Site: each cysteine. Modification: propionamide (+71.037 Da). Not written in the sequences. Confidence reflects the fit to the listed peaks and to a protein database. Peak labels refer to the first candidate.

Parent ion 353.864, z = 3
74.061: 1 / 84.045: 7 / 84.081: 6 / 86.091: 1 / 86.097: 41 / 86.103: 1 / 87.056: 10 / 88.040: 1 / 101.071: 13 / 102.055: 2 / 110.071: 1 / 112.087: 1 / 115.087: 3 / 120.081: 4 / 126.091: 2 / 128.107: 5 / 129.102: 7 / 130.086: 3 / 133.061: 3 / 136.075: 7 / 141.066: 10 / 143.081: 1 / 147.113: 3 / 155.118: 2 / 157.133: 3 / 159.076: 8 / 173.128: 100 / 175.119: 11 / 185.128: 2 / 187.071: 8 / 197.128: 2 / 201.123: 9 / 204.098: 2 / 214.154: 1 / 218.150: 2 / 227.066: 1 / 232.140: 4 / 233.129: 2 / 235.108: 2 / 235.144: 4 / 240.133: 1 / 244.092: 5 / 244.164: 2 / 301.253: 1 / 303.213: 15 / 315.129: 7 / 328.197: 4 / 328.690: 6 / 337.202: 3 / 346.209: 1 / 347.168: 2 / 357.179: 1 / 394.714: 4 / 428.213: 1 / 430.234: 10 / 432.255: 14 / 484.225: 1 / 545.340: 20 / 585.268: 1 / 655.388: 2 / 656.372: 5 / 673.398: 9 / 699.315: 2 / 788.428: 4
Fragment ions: 175.119 y1 +R; 303.213 y2 +K; 432.255 y3 +E; 545.340 y4 +L; 673.398 y5 +Q; 337.202 y5^2; 788.428 y6 +D; 394.714 y6^2; 430.234 y7^2 +A; 201.123 b2 +SL; 655.388 y5-18; 656.372 y5-17; 328.197 y5-18^2; 328.690 y5-17^2; 173.128 a2; 244.164 a3; 157.133 int LA-28; 159.076 int AD-28; 185.128 int LA; 187.071 int AD; 244.092 int DQ; 315.129 int ADQ; 357.179 int DQL; 428.213 int LADQ; 84.045 immonium E-18; 84.081 immonium K-17; 86.097 immonium L/I; 88.040 immonium D; 101.071 immonium Q; 102.055 immonium E; 112.087 immonium R-17
Assignment: SLADQLEKR - very high
Molecular formula: C44H78N14O16; Matched intensity: 77%; Cleavages seen: 7 of 8; Neutral mass: 1058.570 Da

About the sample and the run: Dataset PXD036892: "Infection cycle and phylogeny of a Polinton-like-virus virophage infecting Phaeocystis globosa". Recorded for this sample: method: Q Exactive HF. The proteins underwent trypsin digestion. Which fragmentation method? HCD.